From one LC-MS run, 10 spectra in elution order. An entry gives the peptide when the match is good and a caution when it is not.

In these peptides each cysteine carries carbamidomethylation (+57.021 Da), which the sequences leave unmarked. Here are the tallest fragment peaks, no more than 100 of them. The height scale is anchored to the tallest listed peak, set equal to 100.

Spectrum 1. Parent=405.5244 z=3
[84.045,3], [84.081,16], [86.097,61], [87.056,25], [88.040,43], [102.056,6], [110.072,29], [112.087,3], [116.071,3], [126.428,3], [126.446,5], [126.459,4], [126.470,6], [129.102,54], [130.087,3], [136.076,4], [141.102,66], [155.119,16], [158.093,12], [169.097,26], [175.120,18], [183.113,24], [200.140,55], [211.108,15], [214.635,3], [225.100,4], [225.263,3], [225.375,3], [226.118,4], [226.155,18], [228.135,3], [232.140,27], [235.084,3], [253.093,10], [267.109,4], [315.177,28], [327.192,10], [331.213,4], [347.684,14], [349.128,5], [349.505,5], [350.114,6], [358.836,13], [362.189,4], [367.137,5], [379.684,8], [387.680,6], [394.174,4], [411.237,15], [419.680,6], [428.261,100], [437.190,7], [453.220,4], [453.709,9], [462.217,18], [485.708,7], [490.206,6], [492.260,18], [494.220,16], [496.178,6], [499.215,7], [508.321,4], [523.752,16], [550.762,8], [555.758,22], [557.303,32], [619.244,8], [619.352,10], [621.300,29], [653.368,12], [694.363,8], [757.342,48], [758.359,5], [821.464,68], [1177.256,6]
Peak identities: 84.045 (immonium E-H2O); 86.097 (immonium L/I); 87.056 (a1); 88.040 (immonium D); 102.056 (immonium E); 110.072 (immonium H); 112.087 (immonium R-NH3); 158.093 (y1-NH3); 175.120 (y1); 200.140 (a2); 211.108 (b2-NH3); 228.135 (b2); 232.140 (y2); 315.177 (y3-CH4SO); 347.684 (y6-CH4SO++); 367.137 (internal NDH); 379.684 (y6++); 428.261 (y4-CH4SO); 437.190 (y7++); 462.217 (y8-CH4SO++); 485.708 (y8-NH3++); 492.260 (y4); 494.220 (y8++); 496.178 (internal NDHE); 550.762 (y9++); 557.303 (y5-CH4SO); 621.300 (y5); 694.363 (y6-CH4SO); 758.359 (y6)
Ranked matches: {"NLNDHEIM[Oxidation]GR": "99%"}
PTMs: oxidation on M8
Monoisotopic mass: 1213.5510 Da
Precursor error: +0.3 ppm
Organism: Sordaria macrospora

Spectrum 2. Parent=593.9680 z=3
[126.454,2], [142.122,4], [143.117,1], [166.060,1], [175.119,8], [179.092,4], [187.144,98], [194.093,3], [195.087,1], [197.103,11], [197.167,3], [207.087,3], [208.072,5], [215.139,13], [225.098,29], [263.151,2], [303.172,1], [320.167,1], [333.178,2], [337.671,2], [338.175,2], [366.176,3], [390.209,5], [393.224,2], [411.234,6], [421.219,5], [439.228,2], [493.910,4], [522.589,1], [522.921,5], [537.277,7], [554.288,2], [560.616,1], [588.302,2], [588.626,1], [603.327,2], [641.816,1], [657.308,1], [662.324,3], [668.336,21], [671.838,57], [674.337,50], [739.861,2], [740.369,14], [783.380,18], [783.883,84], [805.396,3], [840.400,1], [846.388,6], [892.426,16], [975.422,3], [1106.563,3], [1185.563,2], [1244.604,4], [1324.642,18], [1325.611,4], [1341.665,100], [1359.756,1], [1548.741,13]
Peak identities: 175.119 (y1); 187.144 (a2); 197.103 (internal SH-CO); 207.087 (internal SH-H2O); 215.139 (b2); 225.098 (internal SH); 337.671 (y5++); 390.209 (y3); 411.234 (a4); 421.219 (b4-H2O); 439.228 (b4); 522.589 (y13+++); 537.277 (y4); 657.308 (y5-NH3); 662.324 (y11-H2O++); 668.336 (internal PLREGD); 674.337 (y5); 739.861 (y12++); 783.380 (y13++); 846.388 (y7); 975.422 (y8); 1106.563 (b10); 1244.604 (y10); 1324.642 (y11-NH3); 1341.665 (y11); 1548.741 (y13-NH3)
Ranked matches: {"TISHPLREGDHFSQR": "99%"}
PTMs: none
Monoisotopic mass: 1778.8812 Da
Precursor error: +0.5 ppm
Organism: Sordaria macrospora

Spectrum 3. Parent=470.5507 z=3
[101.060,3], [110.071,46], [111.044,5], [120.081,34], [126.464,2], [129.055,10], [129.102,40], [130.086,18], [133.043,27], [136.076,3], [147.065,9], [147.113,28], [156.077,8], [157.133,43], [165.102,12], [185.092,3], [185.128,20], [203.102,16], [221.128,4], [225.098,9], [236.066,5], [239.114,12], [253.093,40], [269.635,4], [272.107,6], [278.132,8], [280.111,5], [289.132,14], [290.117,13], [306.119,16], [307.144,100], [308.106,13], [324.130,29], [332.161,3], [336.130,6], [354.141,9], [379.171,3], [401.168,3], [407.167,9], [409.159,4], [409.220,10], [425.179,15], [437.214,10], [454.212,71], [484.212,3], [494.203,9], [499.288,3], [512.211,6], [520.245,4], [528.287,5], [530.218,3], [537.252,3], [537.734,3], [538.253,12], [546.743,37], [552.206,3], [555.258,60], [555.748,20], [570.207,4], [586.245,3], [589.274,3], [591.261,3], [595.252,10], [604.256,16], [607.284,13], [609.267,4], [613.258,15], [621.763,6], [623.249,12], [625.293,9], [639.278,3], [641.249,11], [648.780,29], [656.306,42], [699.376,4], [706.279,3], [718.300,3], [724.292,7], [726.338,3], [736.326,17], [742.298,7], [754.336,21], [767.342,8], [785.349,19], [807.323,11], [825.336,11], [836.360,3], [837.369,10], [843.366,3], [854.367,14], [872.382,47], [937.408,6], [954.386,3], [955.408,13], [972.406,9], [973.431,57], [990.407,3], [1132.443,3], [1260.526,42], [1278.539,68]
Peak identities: 129.102 (y1-H2O); 130.086 (y1-NH3); 136.076 (immonium Y); 147.113 (y1); 157.133 (a2); 185.128 (b2); 604.256 (y11-H2O++); 613.258 (y11++); 648.780 (y12++); 726.338 (y6); 1278.539 (y12-H2O)
Ranked matches: {"LAGTEPDEDYATK": "60%"}

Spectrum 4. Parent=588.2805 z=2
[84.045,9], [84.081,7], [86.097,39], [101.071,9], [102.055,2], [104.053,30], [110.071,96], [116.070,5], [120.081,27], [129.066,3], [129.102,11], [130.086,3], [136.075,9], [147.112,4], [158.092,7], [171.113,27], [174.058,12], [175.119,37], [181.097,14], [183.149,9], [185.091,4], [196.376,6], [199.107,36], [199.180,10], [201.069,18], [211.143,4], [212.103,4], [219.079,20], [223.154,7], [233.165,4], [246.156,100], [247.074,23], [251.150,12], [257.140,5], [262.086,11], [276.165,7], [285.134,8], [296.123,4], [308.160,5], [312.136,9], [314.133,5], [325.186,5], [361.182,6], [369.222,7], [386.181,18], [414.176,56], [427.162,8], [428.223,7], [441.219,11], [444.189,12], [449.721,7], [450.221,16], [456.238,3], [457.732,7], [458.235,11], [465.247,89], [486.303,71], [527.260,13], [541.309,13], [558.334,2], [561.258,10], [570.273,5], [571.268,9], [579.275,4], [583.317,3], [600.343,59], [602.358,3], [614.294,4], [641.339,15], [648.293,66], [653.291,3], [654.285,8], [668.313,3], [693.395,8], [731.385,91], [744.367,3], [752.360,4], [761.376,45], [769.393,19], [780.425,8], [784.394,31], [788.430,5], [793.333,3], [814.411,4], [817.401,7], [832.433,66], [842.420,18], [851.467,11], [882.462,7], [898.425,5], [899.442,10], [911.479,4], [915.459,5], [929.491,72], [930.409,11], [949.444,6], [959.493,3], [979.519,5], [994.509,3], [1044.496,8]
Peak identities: 86.097 (immonium L/I); 104.053 (immonium M); 158.092 (y1-NH3); 175.119 (y1); 219.079 (a2); 247.074 (b2); 276.165 (y2); 296.123 (internal DPT-H2O); 314.133 (internal DPT); 325.186 (internal NPI); 427.162 (b4-H2O); 444.189 (internal PTMN); 456.238 (y8-H2O++); 465.247 (y8++); 486.303 (y4); 579.275 (precursor-H2O++); 583.317 (y5-NH3); 600.343 (y5); 731.385 (y6); 832.433 (y7); 911.479 (y8-H2O); 929.491 (y8)
Ranked matches: {"MDPTMNPITR": "99%"}
PTMs: none
Monoisotopic mass: 1174.5475 Da
Precursor error: -0.9 ppm
Organism: Sordaria macrospora
Probable co-eluting peptide: RVDGLQDPLQSIHER, charge 3, m/z 588.31; its peaks: 428.223 (b4); 441.219 (y3); 541.309 (b5); 641.339 (y5); 769.393 (y6); 784.394 (b7)

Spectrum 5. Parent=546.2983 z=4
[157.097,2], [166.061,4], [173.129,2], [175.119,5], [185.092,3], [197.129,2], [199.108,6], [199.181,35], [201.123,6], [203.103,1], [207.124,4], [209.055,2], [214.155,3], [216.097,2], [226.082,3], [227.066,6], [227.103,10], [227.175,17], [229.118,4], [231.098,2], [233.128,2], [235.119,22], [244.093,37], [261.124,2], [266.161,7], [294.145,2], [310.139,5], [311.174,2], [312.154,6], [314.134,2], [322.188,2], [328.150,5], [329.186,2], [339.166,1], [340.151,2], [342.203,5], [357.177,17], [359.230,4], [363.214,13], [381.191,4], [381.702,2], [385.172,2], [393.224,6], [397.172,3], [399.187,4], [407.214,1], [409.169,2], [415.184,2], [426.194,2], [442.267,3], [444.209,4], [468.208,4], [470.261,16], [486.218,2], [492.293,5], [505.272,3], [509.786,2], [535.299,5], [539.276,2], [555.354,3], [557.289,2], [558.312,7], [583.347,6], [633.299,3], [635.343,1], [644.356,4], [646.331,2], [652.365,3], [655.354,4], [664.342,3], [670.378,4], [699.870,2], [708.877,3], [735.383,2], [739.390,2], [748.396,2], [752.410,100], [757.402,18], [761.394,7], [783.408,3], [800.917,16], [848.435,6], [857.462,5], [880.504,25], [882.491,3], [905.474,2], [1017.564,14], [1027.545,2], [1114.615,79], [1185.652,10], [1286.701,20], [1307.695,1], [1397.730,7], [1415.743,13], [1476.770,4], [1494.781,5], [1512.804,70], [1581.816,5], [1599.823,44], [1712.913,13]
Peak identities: 157.097 (internal SP-CO); 173.129 (internal IS-CO); 175.119 (y1); 185.092 (internal SP); 199.108 (internal PE-CO); 199.181 (a2); 201.123 (internal IS); 203.103 (internal ET-CO); 207.124 (internal PH-CO); 216.097 (internal DQ-CO); 227.103 (internal PE); 227.175 (b2); 229.118 (internal LD); 231.098 (internal ET); 233.128 (internal PY-CO); 235.119 (internal PH); 244.093 (internal DQ); 261.124 (internal PY); 266.161 (internal HK); 310.139 (internal PET-H2O); 314.134 (internal SPE); 322.188 (y2); 328.150 (internal PET); 342.203 (b3); 357.177 (internal LDQ); 363.214 (internal PHK); 393.224 (y3); 399.187 (internal PETA); 415.184 (internal SPET); 442.267 (a4); 444.209 (internal DQIS); 470.261 (b4); 492.293 (y4); 555.354 (a5); 583.347 (b5); 633.299 (internal PETAPH); 635.343 (y11-NH3++); 652.365 (b6-H2O); 655.354 (y5); 670.378 (b6); 735.383 (y6-NH3); 752.410 (y6); 880.504 (y7); 1017.564 (y8); 1114.615 (y9); 1185.652 (y10); 1286.701 (y11); 1397.730 (y12-H2O); 1415.743 (y12); 1494.781 (y13-H2O); 1512.804 (y13); 1581.816 (y14-H2O); 1599.823 (y14); 1712.913 (y15)
Ranked matches: {"ILDQISPETAPHKPYVAFR": "99%"}
PTMs: none
Monoisotopic mass: 2181.1582 Da
Precursor error: +2.7 ppm
Organism: Sordaria macrospora

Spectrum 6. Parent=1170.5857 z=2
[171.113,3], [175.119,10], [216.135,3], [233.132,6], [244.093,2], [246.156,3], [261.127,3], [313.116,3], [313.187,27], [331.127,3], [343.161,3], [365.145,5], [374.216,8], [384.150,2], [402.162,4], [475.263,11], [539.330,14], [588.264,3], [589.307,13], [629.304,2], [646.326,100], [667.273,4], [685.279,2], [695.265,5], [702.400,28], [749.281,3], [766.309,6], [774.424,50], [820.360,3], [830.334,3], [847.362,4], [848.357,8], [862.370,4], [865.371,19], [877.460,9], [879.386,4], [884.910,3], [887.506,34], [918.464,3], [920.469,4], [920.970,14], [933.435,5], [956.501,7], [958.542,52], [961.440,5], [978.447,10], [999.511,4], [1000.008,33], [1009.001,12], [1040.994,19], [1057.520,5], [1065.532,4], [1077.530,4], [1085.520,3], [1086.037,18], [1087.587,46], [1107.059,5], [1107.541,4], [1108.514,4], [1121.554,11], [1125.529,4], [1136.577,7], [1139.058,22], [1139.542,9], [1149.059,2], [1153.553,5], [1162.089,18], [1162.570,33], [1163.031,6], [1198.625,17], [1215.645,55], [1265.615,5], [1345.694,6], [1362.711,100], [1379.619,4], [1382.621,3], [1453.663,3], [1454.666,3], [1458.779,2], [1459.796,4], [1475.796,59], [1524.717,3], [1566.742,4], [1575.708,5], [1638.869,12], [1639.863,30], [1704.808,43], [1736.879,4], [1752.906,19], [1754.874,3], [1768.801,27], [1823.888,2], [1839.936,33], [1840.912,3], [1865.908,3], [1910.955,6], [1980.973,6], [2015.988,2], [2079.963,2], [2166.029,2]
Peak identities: 171.113 (b2); 175.119 (y1); 244.093 (internal AGD); 246.156 (y2); 331.127 (internal AGDS); 343.161 (b4); 365.145 (internal SNY); 374.216 (y4); 475.263 (y5); 588.264 (b7); 589.307 (y6); 629.304 (y7-NH3); 646.326 (y7); 685.279 (b8-NH3); 774.424 (y8); 847.362 (b9-H2O); 865.371 (b9); 887.506 (y9); 920.469 (y17++); 958.542 (y10); 978.447 (b10); 999.511 (y19++); 1085.520 (y21++); 1087.587 (y11); 1125.529 (b11); 1198.625 (y12-NH3); 1215.645 (y12); 1345.694 (y13-NH3); 1362.711 (y13); 1382.621 (b13); 1453.663 (b14); 1454.666 (b14 M+1); 1458.779 (y14-NH3); 1475.796 (y14); 1566.742 (b15); 1638.869 (y15); 1752.906 (y16); 1839.936 (y17); 1865.908 (b18); 1910.955 (y18); 1980.973 (y19-NH3); 2166.029 (b22)
Ranked matches: {"VAGDSASNYLFQEALKGNTGAAR": "99%"}
PTMs: none
Monoisotopic mass: 2339.1506 Da
Precursor error: +2.7 ppm
Organism: Sordaria macrospora
Probable co-eluting peptide: M[Oxidation]IPSKPM[Oxidation]CVEAFTDYPPLGR, charge 2, m/z 1171.06; its peaks: 261.127 (b2); 539.330 (y5); 918.464 (y8); 1065.532 (y9); 1136.577 (y10); 1265.615 (y11); 1524.717 (y13); 1768.801 (y15)

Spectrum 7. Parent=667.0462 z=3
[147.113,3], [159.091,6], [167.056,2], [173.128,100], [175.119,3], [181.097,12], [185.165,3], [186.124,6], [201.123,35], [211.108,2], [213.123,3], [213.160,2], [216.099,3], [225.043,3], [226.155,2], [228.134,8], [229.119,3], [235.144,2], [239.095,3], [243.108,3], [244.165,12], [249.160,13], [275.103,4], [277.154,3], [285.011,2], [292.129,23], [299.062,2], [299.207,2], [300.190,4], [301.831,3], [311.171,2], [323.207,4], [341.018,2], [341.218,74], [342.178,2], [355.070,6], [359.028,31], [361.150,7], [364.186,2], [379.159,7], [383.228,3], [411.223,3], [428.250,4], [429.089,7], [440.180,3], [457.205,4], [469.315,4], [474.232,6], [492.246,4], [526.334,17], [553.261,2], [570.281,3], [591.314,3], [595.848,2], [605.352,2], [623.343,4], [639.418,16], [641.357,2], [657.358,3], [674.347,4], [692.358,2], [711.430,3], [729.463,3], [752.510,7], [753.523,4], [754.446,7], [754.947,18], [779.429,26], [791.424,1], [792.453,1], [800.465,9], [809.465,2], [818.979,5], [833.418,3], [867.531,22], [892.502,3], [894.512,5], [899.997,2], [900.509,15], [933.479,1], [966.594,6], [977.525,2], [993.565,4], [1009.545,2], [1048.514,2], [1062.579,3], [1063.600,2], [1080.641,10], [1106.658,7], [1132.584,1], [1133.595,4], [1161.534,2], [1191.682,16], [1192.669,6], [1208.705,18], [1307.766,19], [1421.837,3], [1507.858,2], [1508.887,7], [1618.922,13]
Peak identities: 147.113 (y1); 173.128 (a2); 185.165 (internal LV-CO); 186.124 (internal GK); 201.123 (b2); 213.160 (internal LV); 216.099 (internal QS); 226.155 (y2-H2O); 228.134 (internal VQ); 229.119 (internal DI); 243.108 (internal QN); 244.165 (y2); 292.129 (internal YQ); 299.207 (internal LGK); 300.190 (internal SLV); 323.207 (y3-H2O); 341.218 (y3); 342.178 (internal VQN); 361.150 (internal YQS-H2O); 364.186 (b3); 379.159 (internal YQS); 428.250 (internal QSLV); 457.205 (internal QNVD); 469.315 (y4); 474.232 (b4-H2O); 492.246 (b4); 526.334 (y5); 595.848 (y11-H2O++); 639.418 (y6); 674.347 (b6-H2O); 692.358 (b6); 752.510 (y7); 754.446 (y14++); 791.424 (b7); 809.465 (y15-H2O++); 867.531 (y8); 899.997 (y16++); 966.594 (y9); 1063.600 (y10-NH3); 1080.641 (y10); 1132.584 (b10); 1191.682 (y11-NH3); 1208.705 (y11); 1307.766 (y12); 1507.858 (y14); 1618.922 (y15-NH3)
Ranked matches: {"TVYQSLVQNVDILGKPPK": "99%"}
PTMs: none
Monoisotopic mass: 1998.1150 Da
Precursor error: +0.9 ppm
Organism: Sordaria macrospora

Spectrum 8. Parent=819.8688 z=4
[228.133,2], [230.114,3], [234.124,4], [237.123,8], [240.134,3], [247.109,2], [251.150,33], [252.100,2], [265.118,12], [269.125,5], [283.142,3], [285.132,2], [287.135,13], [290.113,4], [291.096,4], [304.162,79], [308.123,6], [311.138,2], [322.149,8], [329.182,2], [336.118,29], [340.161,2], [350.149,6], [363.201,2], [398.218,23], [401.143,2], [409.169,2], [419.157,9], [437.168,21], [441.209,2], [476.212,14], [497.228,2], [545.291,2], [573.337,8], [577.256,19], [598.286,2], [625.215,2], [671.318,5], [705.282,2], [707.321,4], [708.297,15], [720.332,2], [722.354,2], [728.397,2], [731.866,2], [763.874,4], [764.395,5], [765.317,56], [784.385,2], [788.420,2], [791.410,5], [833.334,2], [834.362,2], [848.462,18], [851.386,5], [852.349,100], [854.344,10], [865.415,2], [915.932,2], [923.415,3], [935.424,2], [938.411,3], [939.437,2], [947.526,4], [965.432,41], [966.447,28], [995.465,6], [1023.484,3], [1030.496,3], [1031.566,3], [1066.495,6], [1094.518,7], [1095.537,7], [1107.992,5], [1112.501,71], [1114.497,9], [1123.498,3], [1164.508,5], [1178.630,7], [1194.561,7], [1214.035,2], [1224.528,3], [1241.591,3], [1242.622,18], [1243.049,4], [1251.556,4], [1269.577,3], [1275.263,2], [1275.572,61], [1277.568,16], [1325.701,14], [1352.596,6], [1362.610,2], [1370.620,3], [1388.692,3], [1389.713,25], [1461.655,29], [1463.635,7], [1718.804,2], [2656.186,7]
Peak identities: 228.133 (internal AGV); 230.114 (internal QT); 237.123 (internal YT-CO); 247.109 (internal YT-H2O); 265.118 (internal YT); 283.142 (internal YF-CO); 287.135 (y2-NH3); 304.162 (y2); 308.123 (a3); 311.138 (internal YF); 329.182 (internal TAGV); 336.118 (b3); 350.149 (internal WY); 409.169 (a4); 419.157 (b4-H2O); 437.168 (b4); 476.212 (y4); 577.256 (y5); 705.282 (b7-H2O); 708.297 (y6); 765.317 (y7); 833.334 (b9-H2O); 852.349 (y8); 965.432 (y9); 1112.501 (y10); 1275.572 (y11); 1277.568 (y22++); 1461.655 (y12)
Ranked matches: {"DGYTGQTAGVLHDEDQKWYFLSGMTGDER": "90%"}
PTMs: none
Monoisotopic mass: 3275.4466 Da
Precursor error: -0.1 ppm
Organism: Sordaria macrospora
Probable co-eluting peptide: LHFFM[Oxidation]VGFAPLTSR, charge 2, m/z 819.93; its peaks: 251.150 (b2); 398.218 (b3); 573.337 (y5); 848.462 (y8); 947.526 (y9); 1388.692 (y12)

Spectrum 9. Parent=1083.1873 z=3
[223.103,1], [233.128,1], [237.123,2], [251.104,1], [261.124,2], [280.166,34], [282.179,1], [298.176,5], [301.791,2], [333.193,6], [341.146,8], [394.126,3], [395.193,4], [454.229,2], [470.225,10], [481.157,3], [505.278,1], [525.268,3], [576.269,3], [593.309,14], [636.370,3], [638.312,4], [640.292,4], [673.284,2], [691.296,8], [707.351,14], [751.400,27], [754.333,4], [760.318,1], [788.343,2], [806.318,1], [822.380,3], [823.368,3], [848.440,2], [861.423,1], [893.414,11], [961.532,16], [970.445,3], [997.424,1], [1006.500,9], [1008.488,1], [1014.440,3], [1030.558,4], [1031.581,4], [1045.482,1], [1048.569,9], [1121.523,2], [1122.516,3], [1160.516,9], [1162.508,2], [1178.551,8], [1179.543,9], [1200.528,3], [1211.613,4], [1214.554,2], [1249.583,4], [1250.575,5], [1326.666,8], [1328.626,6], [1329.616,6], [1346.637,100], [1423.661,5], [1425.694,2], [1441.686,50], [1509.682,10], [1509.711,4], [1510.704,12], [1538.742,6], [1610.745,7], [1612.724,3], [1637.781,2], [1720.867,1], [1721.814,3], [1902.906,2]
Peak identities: 233.128 (internal YP-CO); 251.104 (internal SY); 261.124 (internal YP); 280.166 (internal PLS-H2O); 282.179 (b3); 298.176 (internal PLS); 333.193 (y2); 341.146 (internal PAGD); 394.126 (internal YDD); 454.229 (internal PAGDI); 470.225 (internal PGSLD); 481.157 (internal SYDD); 505.278 (b6-H2O); 525.268 (internal PAGDIA); 576.269 (internal PLSYD); 593.309 (y4); 636.370 (b7); 691.296 (internal PLSYDD); 707.351 (y5); 751.400 (b8); 822.380 (y6); 848.440 (b9); 893.414 (y7); 961.532 (b10); 1006.500 (y8); 1030.558 (b11-H2O); 1048.569 (b11); 1121.523 (y9); 1122.516 (y9 M+1); 1178.551 (y10); 1179.543 (y10 M+1); 1211.613 (b12); 1249.583 (y11); 1326.666 (b13); 1328.626 (y12-H2O); 1329.616 (y12-NH3); 1346.637 (y12); 1423.661 (b14-H2O); 1441.686 (b14); 1509.711 (y13); 1510.704 (y28-NH3++); 1538.742 (b15); 1610.745 (y14); 1637.781 (b16); 1720.867 (b17-H2O)
Ranked matches: {"IPAPGSLDPLSYDDPVTYPAGDIADNPYWK": "98%"}
PTMs: none
Monoisotopic mass: 3246.5397 Da
Precursor error: +0.1 ppm
Organism: Sordaria macrospora

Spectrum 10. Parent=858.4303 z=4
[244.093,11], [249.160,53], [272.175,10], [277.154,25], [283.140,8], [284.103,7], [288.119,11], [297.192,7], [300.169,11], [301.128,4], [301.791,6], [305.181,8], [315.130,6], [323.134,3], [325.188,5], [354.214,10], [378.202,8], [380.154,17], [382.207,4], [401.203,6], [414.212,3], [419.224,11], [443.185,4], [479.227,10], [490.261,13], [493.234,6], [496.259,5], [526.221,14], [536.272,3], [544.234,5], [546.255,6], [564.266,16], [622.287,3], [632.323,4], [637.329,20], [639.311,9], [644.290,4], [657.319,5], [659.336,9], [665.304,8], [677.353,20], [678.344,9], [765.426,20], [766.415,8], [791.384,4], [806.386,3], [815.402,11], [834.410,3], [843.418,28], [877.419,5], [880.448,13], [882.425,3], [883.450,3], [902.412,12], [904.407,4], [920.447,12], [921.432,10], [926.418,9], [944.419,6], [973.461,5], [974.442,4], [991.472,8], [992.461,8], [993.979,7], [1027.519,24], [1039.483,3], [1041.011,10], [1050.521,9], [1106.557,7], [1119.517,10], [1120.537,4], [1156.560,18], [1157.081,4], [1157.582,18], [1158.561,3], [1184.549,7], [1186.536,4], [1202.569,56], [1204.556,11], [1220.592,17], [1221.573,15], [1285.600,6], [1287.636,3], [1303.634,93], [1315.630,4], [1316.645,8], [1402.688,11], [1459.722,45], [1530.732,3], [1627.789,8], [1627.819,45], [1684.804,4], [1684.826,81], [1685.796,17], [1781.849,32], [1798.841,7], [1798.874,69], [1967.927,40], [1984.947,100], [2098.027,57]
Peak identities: 244.093 (internal NE); 249.160 (a2); 272.175 (internal LW-CO); 277.154 (b2); 283.140 (internal GPAG); 288.119 (internal TDA); 300.169 (internal LW); 301.128 (internal WN); 305.181 (y3); 315.130 (internal NEA); 325.188 (internal PAGV); 378.202 (b3); 401.203 (internal TDAI); 414.212 (internal LWN); 419.224 (y4); 443.185 (internal NEAQ); 490.261 (y5); 493.234 (b4); 536.272 (a5); 546.255 (b5-H2O); 564.266 (b5); 637.329 (y6); 659.336 (b6-H2O); 677.353 (b6); 765.426 (y7); 791.384 (b7); 834.410 (y16-NH3++); 880.448 (y8); 902.412 (b8-H2O); 920.447 (b8); 973.461 (b9-H2O); 974.442 (b9-NH3); 991.472 (b9); 1027.519 (y9); 1041.011 (y19-NH3++); 1106.557 (y30+++); 1119.517 (b10); 1156.560 (y10); 1202.569 (b11-H2O); 1220.592 (b11); 1285.600 (y11-H2O); 1303.634 (y11); 1315.630 (b12-H2O); 1316.645 (b12-NH3); 1402.688 (y12); 1459.722 (y13); 1530.732 (y14); 1627.819 (y15); 1684.826 (y16); 1781.849 (y17-NH3); 1798.874 (y17); 1967.927 (y18-NH3); 1984.947 (y18); 2098.027 (y19)
Ranked matches: {"LYTDAINEAQTILWNGPAGVFEFDKFANGTK": "99%"}
PTMs: none
Monoisotopic mass: 3429.6881 Da
Precursor error: +1.2 ppm
Organism: Sordaria macrospora

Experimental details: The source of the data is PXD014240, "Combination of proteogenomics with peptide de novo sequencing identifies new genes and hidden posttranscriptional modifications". Sample species: Sordaria macrospora. Conditions of this sample: strain: R19027 (wild type); genotype: wild type; genome: PRJNA391581; material: mycelium; time: 7 days; medium: BMM liquid medium; method: trypsin digestion, pH 8. Proteins were cut into peptides with trypsin.